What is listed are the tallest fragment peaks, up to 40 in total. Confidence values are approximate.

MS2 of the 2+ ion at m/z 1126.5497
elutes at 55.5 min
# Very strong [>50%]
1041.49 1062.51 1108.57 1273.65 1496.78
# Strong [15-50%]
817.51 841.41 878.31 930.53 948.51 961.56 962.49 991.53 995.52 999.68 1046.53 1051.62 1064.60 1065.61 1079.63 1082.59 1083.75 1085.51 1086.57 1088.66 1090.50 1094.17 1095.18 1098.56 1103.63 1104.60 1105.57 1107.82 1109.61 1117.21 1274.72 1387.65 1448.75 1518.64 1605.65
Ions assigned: y8 = 878.31, y9 = 991.53, y10 = 1105.57, y12 = 1273.65, y13 = 1387.65, y14 = 1518.64, y15 = 1605.65, b9-18 = 961.56, p-18^2 = 1117.21, y12 iso1 = 1274.72
Sequence: VGLYTISMNPANIYQFAVGGH
ID confidence: high
PTMs: none
Error: -11.0 ppm
Matched intensity: 27%
Cleavages seen: 7 of 20
Cleavage: one end was not made by the enzyme
Order taken from the database: V1-I6, P10-A11, Y14-H21

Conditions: Recorded for this sample: run type: standard; material: synthetic tryptic peptide pool. Acquisition details: instrument Orbitrap Fusion ETD, fragmentation CID. MS2 resolution: low (0.5 m/z tolerance). Source: synthetic peptides.